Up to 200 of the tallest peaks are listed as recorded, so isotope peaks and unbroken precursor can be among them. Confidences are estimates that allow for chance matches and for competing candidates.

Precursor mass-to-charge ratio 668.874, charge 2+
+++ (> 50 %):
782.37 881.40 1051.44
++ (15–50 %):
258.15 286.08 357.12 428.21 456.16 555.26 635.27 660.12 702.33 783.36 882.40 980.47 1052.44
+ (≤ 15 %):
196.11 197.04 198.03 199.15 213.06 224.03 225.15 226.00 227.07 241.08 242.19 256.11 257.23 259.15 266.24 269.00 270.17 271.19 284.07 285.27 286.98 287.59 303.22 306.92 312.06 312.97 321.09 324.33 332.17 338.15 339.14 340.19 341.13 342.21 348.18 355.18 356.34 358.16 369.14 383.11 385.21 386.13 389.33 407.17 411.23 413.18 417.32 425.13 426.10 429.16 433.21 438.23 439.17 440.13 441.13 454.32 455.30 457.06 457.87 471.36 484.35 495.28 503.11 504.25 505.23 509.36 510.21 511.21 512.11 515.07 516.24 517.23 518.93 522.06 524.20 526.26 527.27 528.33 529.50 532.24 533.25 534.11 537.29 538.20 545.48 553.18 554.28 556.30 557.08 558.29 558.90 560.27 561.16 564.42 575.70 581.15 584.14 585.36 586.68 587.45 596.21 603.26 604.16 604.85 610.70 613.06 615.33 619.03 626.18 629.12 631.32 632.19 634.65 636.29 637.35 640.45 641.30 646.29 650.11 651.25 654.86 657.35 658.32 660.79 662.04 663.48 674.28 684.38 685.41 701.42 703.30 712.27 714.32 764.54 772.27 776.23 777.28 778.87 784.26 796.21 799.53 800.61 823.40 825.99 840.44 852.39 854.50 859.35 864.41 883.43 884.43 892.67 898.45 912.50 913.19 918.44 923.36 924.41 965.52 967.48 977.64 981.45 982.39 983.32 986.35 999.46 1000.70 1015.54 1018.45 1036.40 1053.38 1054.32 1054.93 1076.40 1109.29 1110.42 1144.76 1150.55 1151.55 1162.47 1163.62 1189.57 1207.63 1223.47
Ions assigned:
258.15: a2
286.08: b2
340.19: b3-17
357.12: b3
358.16: b3 M+1
425.13: y3
426.10: y3 M+1
428.21: a4
456.16: b4
457.06: b4 M+1
526.26: y9^2
527.27: a5
555.26: b5
556.30: b5 M+1
635.27: y5
636.29: y5 M+1
660.12: p-18^2
702.33: b6
703.30: b6 M+1
782.37: y6
783.36: y6 M+1
881.40: y7
882.40: y7 M+1
912.50: b8
980.47: y8
999.46: b9
1051.44: y9
1052.44: y9 M+1
1150.55: y10
1151.55: y10 M+1
Peptide call: WVAVVFPLSYR (0.99)
Modifications: none; Chemical formula: C67H97N15O14; Monoisotopic mass: 1335.7339 Da; Bond coverage: 8 of 10; Neutral mass: 1335.733 Da

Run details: Sample conditions: run type: standard; material: synthetic tryptic peptide pool. Peptides were fragmented with CID and the spectra were recorded on Orbitrap Fusion ETD. Fragments were measured at unit resolution, so match them within 0.5 m/z. The sample consists of synthetic peptides.